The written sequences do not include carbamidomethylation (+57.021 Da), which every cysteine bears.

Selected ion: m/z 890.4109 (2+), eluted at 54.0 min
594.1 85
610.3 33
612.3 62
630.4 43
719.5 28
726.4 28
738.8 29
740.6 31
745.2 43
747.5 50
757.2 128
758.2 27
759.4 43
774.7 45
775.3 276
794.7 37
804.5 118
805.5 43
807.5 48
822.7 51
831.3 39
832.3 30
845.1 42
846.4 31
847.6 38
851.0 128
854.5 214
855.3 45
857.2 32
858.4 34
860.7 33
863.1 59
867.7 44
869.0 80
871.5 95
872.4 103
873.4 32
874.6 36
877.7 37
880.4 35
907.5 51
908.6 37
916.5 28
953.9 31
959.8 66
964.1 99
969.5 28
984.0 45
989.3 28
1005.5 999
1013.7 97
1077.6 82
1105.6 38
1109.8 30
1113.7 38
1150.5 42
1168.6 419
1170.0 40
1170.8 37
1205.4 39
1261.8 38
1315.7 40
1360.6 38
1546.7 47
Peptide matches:
#1 DFDSFYPYDPISVSK, 0.99
Chemical formula: C84H114N16O27; Theoretical neutral mass: 1778.8039 Da; Error: +1.9 ppm; Intensity explained: 48%; Cleavages seen: 8 of 14; Organism: Bacillus subtilis; Neutral mass: 1778.807 Da; Termini: one end was not made by the enzyme; Order taken from the database: D1-F2, D3-S4, Y8-D9, P10-I11, S12-V13, S14-K15
Ions assigned: 594.1 (b5-H2O) | 630.4 (y6) | 757.2 (b6-H2O) | 758.2 (b6-H2O+i) | 759.4 (y13^2) | 775.3 (b6) | 872.4 (b7) | 873.4 (b7+i) | 1005.5 (y9) | 1150.5 (b9) | 1168.6 (y10) | 1315.7 (y11) | 1360.6 (b11) | 1546.7 (b13)

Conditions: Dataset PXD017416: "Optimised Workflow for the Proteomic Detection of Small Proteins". Sample species: Bacillus subtilis subsp. subtilis str. 168. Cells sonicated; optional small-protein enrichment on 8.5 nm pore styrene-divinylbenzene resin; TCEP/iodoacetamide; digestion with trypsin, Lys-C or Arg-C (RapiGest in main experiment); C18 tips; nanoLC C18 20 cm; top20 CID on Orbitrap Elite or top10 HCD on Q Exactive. Recorded for this sample: strain: 168 trp+; material: cells (intracellular proteins); extract: Lys-C digest; method: LTQ Orbitrap Elite, CID. The protease used was trypsin. The data were collected using CID fragmentation. Fragment m/z values are accurate only to about 0.5.